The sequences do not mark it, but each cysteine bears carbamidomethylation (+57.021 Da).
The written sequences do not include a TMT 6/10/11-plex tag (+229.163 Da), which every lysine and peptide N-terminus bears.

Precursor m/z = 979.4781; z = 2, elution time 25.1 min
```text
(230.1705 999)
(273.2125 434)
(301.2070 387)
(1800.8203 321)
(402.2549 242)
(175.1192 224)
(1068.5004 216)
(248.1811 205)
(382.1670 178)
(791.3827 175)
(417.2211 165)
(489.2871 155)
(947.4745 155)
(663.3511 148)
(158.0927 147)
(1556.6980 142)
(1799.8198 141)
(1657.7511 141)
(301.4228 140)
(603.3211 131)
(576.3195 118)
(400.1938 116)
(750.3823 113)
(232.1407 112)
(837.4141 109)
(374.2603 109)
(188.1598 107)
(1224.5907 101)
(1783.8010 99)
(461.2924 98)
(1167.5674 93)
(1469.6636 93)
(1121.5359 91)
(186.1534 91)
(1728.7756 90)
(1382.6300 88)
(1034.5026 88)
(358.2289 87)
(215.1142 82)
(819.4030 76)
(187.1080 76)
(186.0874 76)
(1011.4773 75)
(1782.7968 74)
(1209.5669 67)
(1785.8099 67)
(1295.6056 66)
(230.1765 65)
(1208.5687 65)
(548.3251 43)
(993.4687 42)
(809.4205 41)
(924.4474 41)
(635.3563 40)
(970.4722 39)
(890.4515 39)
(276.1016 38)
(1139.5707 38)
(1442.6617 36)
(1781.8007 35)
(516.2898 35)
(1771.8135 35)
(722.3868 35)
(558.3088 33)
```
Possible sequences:
1) ATSSSSSSSGVGMSVGQGR (0.99)
Modified residues: only the fixed ones; Monoisotopic mass: 1956.9374 Da; Precursor mass error: +2.2 ppm; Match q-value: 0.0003; Protein match: Lamin-B2 (Lmnb2, P21619); Residues: 395-413; Organism: Mus musculus
Fragment assignments: 175.1192 [y1], 232.1407 [y2], 417.2211 [y4], 516.2898 [y5], 603.3211 [y6], 791.3827 [y8], 890.4515 [y9], 947.4745 [y10], 1034.5026 [y11], 1121.5359 [y12], 1208.5687 [y13], 1295.6056 [y14], 1382.6300 [y15], 1469.6636 [y16], 1556.6980 [y17], 1657.7511 [y18], 301.2070 [b1], 402.2549 [b2], 489.2871 [b3], 576.3195 [b4], 663.3511 [b5], 750.3823 [b6], 837.4141 [b7], 924.4474 [b8], 1011.4773 [b9], 1068.5004 [b10], 1167.5674 [b11], 1224.5907 [b12], 1442.6617 [b14], 158.0927 [y1-NH3], 215.1142 [y2-NH3], 400.1938 [y4-NH3], 558.3088 [b4-H2O], 819.4030 [b7-H2O], 993.4687 [b9-H2O], 273.2125 [a1], 374.2603 [a2], 461.2924 [a3], 548.3251 [a4], 635.3563 [a5], 722.3868 [a6], 809.4205 [a7], 1139.5707 [a11], 970.4722 [precursor-H2O++], 186.0874 [internal GQ], 187.1080 [internal SV], 276.1016 [internal GMS], 230.1705 [tag ion], 1209.5669 [y13 iso1]

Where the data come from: The origin of the sample is Mus musculus. Conditions of this sample: run type: fraction series; material: hippocampus; time: 12 months of age; extract: RIPA-insoluble fraction (8 M urea, 2% SDS); tmt mix: wild type and N40K transgenic; fraction: 32. Digestion: trypsin. Instrument used: Q Exactive HF. Fragmentation used: HCD.